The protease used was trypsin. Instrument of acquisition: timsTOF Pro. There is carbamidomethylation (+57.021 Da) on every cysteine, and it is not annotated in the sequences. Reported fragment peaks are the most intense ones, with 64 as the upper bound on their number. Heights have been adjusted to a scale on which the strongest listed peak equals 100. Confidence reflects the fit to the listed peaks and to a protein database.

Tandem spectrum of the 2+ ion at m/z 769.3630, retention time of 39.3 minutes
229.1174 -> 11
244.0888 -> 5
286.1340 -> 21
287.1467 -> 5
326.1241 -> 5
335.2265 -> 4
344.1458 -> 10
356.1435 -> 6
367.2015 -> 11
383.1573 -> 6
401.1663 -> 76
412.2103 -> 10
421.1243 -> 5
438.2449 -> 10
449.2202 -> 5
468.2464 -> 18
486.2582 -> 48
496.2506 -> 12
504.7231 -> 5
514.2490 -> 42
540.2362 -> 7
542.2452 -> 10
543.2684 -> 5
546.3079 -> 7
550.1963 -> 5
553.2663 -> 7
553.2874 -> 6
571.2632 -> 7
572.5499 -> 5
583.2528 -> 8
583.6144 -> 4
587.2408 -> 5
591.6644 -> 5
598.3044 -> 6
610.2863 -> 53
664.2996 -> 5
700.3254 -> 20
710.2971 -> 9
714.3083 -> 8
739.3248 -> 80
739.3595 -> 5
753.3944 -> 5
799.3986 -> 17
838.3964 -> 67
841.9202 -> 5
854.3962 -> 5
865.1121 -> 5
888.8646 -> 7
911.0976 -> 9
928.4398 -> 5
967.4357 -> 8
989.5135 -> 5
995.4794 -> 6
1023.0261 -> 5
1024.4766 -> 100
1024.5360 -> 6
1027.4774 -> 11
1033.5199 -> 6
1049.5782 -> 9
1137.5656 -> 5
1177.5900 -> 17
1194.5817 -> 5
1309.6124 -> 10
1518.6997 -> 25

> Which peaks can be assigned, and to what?
mz,ion
367.2015,y3+ +GYK
553.2663,y5+ +DA
610.2863,y6+ +G
739.3248,y7+ +E
838.3964,y8+ +V
1024.4766,y9+ +W
1137.5656,y10+ +I
1194.5817,y11+ +G
1309.6124,y12+ +D
229.1174,b2+ +DL
344.1458,b3+ +D
401.1663,b4+ +G
514.2490,b5+ +I
700.3254,b6+ +W
799.3986,b7+ +V
928.4398,b8+ +E
383.1573,b4-H2O+
967.4357,b9-H2O+
486.2582,a5+

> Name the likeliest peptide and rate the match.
{"DLDGIWVEGDAGYK": "99%"}